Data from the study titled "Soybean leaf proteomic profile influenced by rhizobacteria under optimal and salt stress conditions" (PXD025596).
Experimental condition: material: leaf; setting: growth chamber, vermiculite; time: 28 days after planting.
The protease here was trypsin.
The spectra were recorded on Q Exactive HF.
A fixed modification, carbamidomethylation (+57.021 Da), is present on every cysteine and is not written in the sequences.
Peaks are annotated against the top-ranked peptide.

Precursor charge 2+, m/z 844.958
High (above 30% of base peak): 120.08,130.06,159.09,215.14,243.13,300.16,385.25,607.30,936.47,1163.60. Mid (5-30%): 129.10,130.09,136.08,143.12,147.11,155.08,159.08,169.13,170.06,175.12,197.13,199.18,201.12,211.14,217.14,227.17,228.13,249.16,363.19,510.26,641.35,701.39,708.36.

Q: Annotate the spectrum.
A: [(147.11, "y1"), (363.19, "y3"), (510.26, "y4"), (607.30, "y5"), (708.36, "y6"), (936.47, "y8"), (1163.60, "y10"), (243.13, "b2"), (300.16, "b3"), (129.10, "y1-H2O"), (130.09, "y1-NH3"), (215.14, "a2"), (199.18, "internal LL-CO"), (227.17, "internal LL"), (228.13, "internal LN"), (120.08, "immonium F")]

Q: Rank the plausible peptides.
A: LEGLLNLDITPFTDK
Chance of being right: 99%

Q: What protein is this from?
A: Glutamine synthetase (LOC100780873, I1MFC4), residues 64 to 78 (not unique: other genes encoding it, 5).

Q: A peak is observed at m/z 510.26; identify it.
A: mz=510.26; ion=y4; description=the last 4 residues (FTDK), charge 1+